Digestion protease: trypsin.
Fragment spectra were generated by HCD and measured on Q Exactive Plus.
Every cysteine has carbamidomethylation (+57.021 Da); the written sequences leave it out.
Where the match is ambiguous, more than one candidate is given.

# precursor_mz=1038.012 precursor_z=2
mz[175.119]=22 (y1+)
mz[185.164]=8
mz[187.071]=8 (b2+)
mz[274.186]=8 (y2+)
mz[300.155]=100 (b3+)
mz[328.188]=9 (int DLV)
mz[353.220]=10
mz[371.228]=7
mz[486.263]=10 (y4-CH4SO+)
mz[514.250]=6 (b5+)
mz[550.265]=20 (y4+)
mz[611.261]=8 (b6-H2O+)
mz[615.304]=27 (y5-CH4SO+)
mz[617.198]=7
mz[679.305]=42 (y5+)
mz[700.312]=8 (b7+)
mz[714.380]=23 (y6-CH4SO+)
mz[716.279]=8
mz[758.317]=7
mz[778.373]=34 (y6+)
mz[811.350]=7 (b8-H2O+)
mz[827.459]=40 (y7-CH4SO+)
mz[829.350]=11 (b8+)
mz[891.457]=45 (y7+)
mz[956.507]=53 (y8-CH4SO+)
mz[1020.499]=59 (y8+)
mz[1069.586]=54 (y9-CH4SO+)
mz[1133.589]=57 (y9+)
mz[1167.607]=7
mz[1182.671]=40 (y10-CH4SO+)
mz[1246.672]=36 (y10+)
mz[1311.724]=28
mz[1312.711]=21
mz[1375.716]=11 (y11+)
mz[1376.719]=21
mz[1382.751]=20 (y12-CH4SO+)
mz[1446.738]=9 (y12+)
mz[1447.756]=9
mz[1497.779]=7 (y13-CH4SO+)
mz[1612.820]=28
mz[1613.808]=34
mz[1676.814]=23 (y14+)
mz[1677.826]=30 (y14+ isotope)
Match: ADLVDDAELLELVEM[+15.9949]EVR
Assignment confidence: firm
Also possible: n/a
Mods: oxidation on M15
Intensity explained: 81%
Cleavages seen: 15 of 17
Measured neutral mass: 2074.009 Da
Order taken from the database: A1-D2, M15-E16